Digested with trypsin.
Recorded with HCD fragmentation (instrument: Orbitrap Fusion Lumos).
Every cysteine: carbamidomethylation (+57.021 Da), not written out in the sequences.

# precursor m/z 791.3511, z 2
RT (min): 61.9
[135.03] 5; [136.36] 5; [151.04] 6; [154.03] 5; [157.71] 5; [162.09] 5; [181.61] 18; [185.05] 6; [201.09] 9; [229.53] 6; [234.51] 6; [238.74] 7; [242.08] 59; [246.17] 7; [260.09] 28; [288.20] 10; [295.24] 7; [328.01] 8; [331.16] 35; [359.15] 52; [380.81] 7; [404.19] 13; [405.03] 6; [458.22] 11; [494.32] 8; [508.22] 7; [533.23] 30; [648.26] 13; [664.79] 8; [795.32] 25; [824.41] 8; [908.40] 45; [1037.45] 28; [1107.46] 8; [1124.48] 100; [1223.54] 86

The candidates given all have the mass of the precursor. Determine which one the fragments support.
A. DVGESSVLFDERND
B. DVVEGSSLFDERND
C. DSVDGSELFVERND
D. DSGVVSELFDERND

DSGVVSELFDERND (D). b and y ions matched in the spectrum: 5 for A, 5 for B, 2 for C and 11 for D.

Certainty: high, 99%
Ion assignments: 185.05 (b2-H2O), 242.08 (b3-H2O), 260.09 (b3), 331.16 (a4), 359.15 (b4), 404.19 (y3), 458.22 (b5), 533.23 (y4), 648.26 (y5), 795.32 (y6), 908.40 (y7), 1037.45 (y8), 1107.46 (y9-NH3), 1124.48 (y9), 1223.54 (y10)